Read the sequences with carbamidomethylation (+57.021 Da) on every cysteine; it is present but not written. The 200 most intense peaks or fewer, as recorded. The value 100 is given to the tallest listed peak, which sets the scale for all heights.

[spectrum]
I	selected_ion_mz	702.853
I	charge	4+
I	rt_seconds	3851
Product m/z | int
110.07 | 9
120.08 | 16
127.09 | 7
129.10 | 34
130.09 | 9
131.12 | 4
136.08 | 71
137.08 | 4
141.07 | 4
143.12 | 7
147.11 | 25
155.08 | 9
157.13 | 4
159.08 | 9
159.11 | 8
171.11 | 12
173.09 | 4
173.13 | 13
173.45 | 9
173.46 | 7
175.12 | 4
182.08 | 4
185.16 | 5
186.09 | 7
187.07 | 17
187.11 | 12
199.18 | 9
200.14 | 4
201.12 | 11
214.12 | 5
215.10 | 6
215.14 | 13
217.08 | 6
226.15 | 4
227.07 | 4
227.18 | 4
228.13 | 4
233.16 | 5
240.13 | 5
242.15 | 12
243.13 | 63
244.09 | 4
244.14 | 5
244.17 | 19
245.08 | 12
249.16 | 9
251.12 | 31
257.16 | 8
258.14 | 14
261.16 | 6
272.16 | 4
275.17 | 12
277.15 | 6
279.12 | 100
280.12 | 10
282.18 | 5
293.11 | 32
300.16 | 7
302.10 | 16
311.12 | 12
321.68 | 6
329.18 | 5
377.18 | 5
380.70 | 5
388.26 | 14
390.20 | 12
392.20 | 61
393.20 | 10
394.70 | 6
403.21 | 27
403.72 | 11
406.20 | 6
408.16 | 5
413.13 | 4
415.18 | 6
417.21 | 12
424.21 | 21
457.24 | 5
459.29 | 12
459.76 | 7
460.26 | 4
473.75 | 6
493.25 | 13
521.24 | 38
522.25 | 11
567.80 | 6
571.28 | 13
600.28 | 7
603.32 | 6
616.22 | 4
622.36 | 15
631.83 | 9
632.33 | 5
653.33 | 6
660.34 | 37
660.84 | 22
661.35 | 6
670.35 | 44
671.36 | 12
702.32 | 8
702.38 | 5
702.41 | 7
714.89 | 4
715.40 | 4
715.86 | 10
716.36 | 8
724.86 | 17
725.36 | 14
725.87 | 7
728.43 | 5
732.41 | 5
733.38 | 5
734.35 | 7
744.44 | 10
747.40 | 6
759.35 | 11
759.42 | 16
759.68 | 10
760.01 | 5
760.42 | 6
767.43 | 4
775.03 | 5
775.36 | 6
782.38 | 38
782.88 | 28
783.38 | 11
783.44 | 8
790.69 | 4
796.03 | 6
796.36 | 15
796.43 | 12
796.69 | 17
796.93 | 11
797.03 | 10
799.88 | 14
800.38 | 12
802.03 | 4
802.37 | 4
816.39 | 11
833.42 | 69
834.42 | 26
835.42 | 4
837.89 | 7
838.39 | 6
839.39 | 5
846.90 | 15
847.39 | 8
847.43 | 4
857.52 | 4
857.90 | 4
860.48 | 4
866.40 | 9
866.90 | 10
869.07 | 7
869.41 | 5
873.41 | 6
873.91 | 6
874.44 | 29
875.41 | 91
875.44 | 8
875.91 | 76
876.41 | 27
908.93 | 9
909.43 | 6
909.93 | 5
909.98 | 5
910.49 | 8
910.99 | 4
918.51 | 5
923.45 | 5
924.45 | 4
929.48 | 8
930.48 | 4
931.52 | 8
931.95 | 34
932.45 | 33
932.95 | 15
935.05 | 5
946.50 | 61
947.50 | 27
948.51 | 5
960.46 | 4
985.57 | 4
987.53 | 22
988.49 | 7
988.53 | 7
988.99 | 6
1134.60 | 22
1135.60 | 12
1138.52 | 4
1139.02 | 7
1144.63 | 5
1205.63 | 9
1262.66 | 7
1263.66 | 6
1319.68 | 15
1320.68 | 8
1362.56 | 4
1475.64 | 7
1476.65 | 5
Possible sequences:
* VDNKNVYILGEDEGGAFIDHYALQK | firm
Mods: none | Molecular formula: C126H190N32O41 | Theoretical neutral mass: 2807.3766 Da | Matched intensity: 59% | Cleavages seen: 22 of 24 | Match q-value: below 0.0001 | Source protein: DNA-directed RNA polymerase subunit beta (rpoB, A0AA86AJL6) | Location: 744-768 | Protein's organism: Sulfurospirillum multivorans | Neutral mass: 2807.383 Da | Stretches of unproven order: V1-D2, N3-K4
Identified fragments: immonium H = 110.07, immonium F = 120.08, y1-H2O = 129.10, y1-NH3 = 130.09, immonium Y = 136.08, immonium Y M+1 = 137.08, LG-CO internal = 143.12, y1 = 147.11, GE-CO internal = 159.08, LG internal = 171.11, GGA internal = 186.09, GE internal = 187.07, a2 = 187.11, IL-CO internal = 199.18, NV internal = 214.12, b2 = 215.10, ED-CO internal = 217.08, ED-H2O internal = 227.07, IL internal = 227.18, FI-CO internal = 233.16, LQ internal = 242.15, EGG internal = 244.09, ED internal = 245.08, YI-CO internal = 249.16, y2-H2O = 257.16, y2-NH3 = 258.14, FI internal = 261.16, y2 = 275.17, YI internal = 277.15, LGE internal = 300.16, GED internal = 302.10, NVY internal = 377.18, y3 = 388.26, LGED internal = 415.18, b7++ = 417.21, b4 = 457.24, y4 = 459.29, b8++ = 473.75, y9++ = 567.80, b5 = 571.28, y10++ = 603.32, y5 = 622.36, y11++ = 631.83, y11++ M+1 = 632.33, b6-NH3 = 653.33, y12++ = 660.34, y12++ M+1 = 660.84, y12++ M+2 = 661.35, b6 = 670.35, b6 M+1 = 671.36, y13-H2O++ = 715.86, y13-H2O++ M+1 = 716.36, y13++ = 724.86, y13++ M+1 = 725.36, y13++ M+2 = 725.87, y6 = 759.42, y6 M+1 = 760.42, y14++ = 782.38, y14++ M+1 = 782.88, y14++ M+2 = 783.38, b7-NH3 = 816.39, b7 = 833.42, b7 M+1 = 834.42, b7 M+2 = 835.42, y15++ = 846.90, y15++ M+1 = 847.39, y16-H2O++ = 866.40, y16-H2O++ M+1 = 866.90, y7 = 874.44, y16++ = 875.41, y7 M+1 = 875.44, y16++ M+1 = 875.91, y16++ M+2 = 876.41, a8 = 918.51, y17-NH3++ = 923.45, b8-NH3 = 929.48, b8-NH3 M+1 = 930.48, y17++ = 931.95, y17++ M+1 = 932.45, y17++ M+2 = 932.95, b8 = 946.50, b8 M+1 = 947.50, b8 M+2 = 948.51, y8 = 987.53, y18++ = 988.49, y8 M+1 = 988.53, y18++ M+1 = 988.99, y9 = 1134.60, y9 M+1 = 1135.60, y10 = 1205.63, y11 = 1262.66, y11 M+1 = 1263.66, y12 = 1319.68, y12 M+1 = 1320.68

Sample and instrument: Species listed for the study: Sulfurospirillum multivorans and Sulfurospirillum cavolei NBRC 109482. Conditions of this sample: material: cells; extract: crude extract, short SDS gel cleanup. Enzyme used for proteolysis: trypsin. Tandem mass spectra were obtained on Orbitrap Fusion by means of HCD fragmentation.